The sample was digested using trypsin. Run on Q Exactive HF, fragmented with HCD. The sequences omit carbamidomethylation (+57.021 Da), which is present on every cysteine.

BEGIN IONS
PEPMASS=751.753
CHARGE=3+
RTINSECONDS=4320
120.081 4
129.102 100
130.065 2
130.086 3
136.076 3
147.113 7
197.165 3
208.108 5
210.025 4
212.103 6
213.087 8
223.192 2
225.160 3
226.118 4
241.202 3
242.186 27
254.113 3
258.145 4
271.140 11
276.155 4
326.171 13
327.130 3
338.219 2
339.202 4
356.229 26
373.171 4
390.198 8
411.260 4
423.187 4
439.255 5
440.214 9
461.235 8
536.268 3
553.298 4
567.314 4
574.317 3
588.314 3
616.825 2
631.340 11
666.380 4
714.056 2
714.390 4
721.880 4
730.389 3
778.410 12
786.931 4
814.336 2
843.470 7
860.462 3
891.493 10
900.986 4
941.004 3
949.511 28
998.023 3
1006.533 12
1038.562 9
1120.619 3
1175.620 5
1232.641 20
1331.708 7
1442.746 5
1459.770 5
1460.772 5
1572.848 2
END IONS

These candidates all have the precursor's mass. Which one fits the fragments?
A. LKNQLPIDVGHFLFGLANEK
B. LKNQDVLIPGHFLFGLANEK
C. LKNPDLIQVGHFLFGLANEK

Choice C, LKNPDLIQVGHFLFGLANEK. Matched b and y ion counts: 18 for A, 18 for B and 24 for C.

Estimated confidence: very strong, 99%
Assignments: 147.113 = y(1) +K | 276.155 = y(2) +E | 390.198 = y(3) +N | 461.235 = y(4) +A | 574.317 = y(5) +L | 631.340 = y(6) +G | 778.410 = y(7) +F | 891.493 = y(8) +L | 1038.562 = y(9) +F | 1175.620 = y(10) +H | 588.314 = y(10) 2+ | 1232.641 = y(11) +G | 616.825 = y(11) 2+ | 1331.708 = y(12) +V | 1459.770 = y(13) +Q | 730.389 = y(13) 2+ | 1572.848 = y(14) +I | 786.931 = y(14) 2+ | 843.470 = y(15) 2+ +L | 900.986 = y(16) 2+ +D | 949.511 = y(17) 2+ +P | 1006.533 = y(18) 2+ +N | 714.056 = y(19) 3+ +K | 242.186 = b(2) +LK | 356.229 = b(3) +N | 129.102 = y(1)-H2O | 130.086 = y(1)-NH3 | 258.145 = y(2)-H2O | 373.171 = y(3)-NH3 | 1442.746 = y(13)-NH3 | 721.880 = y(13)-NH3 2+ | 941.004 = y(17)-NH3 2+ | 998.023 = y(18)-NH3 2+ | 225.160 = b(2)-NH3 | 338.219 = b(3)-H2O | 339.202 = b(3)-NH3 | 212.103 = internal NP | 213.087 = internal PD | 326.171 = internal PDL | 327.130 = internal NPD | 439.255 = internal PDLI | 440.214 = internal NPDL | 567.314 = internal PDLIQ | 666.380 = internal PDLIQV | 120.081 = imm F | 714.390 = y(19) 3+ isotope | 1460.772 = y(13) isotope